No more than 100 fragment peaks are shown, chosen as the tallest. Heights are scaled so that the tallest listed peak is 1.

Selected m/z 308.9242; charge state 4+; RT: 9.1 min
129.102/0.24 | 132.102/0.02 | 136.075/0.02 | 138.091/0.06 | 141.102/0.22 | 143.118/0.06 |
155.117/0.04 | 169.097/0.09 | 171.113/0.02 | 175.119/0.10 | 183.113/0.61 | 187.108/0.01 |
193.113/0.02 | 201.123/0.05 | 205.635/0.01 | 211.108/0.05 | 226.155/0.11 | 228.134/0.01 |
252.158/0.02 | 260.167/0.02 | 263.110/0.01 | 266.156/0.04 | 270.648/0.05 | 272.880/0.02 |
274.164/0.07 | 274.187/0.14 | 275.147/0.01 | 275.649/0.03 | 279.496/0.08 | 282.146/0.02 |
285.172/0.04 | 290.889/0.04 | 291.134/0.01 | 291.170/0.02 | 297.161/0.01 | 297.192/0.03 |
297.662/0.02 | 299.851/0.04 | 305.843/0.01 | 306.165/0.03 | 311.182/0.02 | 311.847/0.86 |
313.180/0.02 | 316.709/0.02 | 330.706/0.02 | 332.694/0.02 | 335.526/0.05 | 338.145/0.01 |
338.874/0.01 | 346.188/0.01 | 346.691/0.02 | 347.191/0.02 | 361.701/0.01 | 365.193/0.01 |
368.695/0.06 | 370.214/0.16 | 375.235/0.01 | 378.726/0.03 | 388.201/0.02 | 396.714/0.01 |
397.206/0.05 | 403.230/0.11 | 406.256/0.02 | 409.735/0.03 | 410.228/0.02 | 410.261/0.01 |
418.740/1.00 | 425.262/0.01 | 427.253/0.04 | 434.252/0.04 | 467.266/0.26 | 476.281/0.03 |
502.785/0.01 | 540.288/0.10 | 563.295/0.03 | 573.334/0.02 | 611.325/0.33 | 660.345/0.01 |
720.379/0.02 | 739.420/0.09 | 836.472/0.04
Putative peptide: EVAPPKAHEVR
P(correct): 99%
PTMs: none; Chemical formula: C54H89N17O16; Calculated mass: 1231.6673 Da; Precursor mass error: +0.3 ppm; Bond coverage: 9 of 10; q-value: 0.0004; Measured neutral mass: 1231.668 Da; Order taken from the database: E1-V2
Peaks accounted for:
m/z 141.102: int AP-CO
m/z 143.118: int VA-CO
m/z 169.097: int AP
m/z 171.113: int VA
m/z 175.119: y1
m/z 193.113: y3-H2O^2
m/z 201.123: a2
m/z 211.108: b2-H2O
m/z 226.155: int PK
m/z 270.648: y4^2
m/z 274.187: y2
m/z 279.496: y7^3
m/z 282.146: b3-H2O
m/z 297.161: y5-H2O^2
m/z 297.192: int PKA
m/z 306.165: y5^2
m/z 311.847: y8^3
m/z 335.526: y9^3
m/z 338.145: int AHE
m/z 361.701: y6-NH3^2
m/z 370.214: y6^2
m/z 397.206: b4
m/z 403.230: y3
m/z 409.735: y7-H2O^2
m/z 410.228: y7-NH3^2
m/z 418.740: y7^2
m/z 434.252: int PKAH
m/z 467.266: y8^2
m/z 502.785: y9^2
m/z 540.288: y4
m/z 563.295: int PKAHE
m/z 611.325: y5
m/z 660.345: int PPKAHE
m/z 739.420: y6
m/z 836.472: y7

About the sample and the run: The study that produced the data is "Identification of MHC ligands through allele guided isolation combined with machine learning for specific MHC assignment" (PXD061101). The sample was taken from Homo sapiens. Sample details: strain: LP-1; material: cell line MHC class I immunopeptides; extract: 20% acetonitrile C18 elution. Measurement was carried out with no protease digestion. MS2 spectra: HCD, acquired on Q Exactive.